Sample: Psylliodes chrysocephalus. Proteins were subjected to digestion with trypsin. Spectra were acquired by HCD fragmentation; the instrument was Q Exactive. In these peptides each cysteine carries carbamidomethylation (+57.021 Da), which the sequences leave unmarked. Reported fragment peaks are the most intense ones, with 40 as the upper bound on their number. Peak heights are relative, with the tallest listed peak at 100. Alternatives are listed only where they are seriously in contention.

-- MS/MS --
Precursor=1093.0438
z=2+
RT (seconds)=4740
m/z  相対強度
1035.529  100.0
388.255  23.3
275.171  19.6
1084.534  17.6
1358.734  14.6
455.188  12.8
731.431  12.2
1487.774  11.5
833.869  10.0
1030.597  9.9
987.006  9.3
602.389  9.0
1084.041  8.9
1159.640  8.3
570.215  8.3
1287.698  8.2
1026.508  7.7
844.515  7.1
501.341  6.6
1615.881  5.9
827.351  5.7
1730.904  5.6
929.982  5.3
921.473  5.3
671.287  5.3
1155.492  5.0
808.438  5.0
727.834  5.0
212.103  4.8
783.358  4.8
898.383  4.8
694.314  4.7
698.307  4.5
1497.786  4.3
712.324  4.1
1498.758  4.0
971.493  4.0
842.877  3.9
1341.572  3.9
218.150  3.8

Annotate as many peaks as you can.
218.150 is y2 +AK | 275.171 is y3 +G | 388.255 is y4 +L | 501.341 is y5 +I | 602.389 is y6 +T | 731.431 is y7 +E | 844.515 is y8 +I | 1030.597 is y9 +W | 1159.640 is y10 +E | 1287.698 is y11 +Q | 1358.734 is y12 +A | 1487.774 is y13 +E | 1615.881 is y14 +K | 808.438 is y14 2+ | 1730.904 is y15 +D | 929.982 is y16 2+ +Q | 987.006 is y17 2+ +N | 1035.529 is y18 2+ +P | 455.188 is b4 | 570.215 is b5 +D | 698.307 is b6 +K | 827.351 is b7 +E | 898.383 is b8 +A | 1155.492 is b10 +QE | 1341.572 is b11 +W | 671.287 is b11 2+ | 727.834 is b12 2+ +I | 842.877 is b14 2+ +ET | 921.473 is y16-NH3 2+ | 833.869 is b14-H2O 2+ | 1084.041 is precursor-H2O 2+ | 1084.534 is precursor-NH3 2+ | 212.103 is int. PN | 712.324 is int. PNQDKE

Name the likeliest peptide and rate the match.
DPNQDKEAQEWIETILGAK
Estimated probability: 99%
Other candidates: -

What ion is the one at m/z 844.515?
m/z 844.515 is due to y8, that is, the last 8 residues (IETILGAK), charge 1+.

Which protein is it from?
Calponin-homology (CH) domain-containing protein (PSYICH_LOCUS7591, A0A9P0CUG5), residues 16 to 34.

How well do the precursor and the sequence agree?
We calculate m/z 1093.0422, so the error is +1.5 ppm.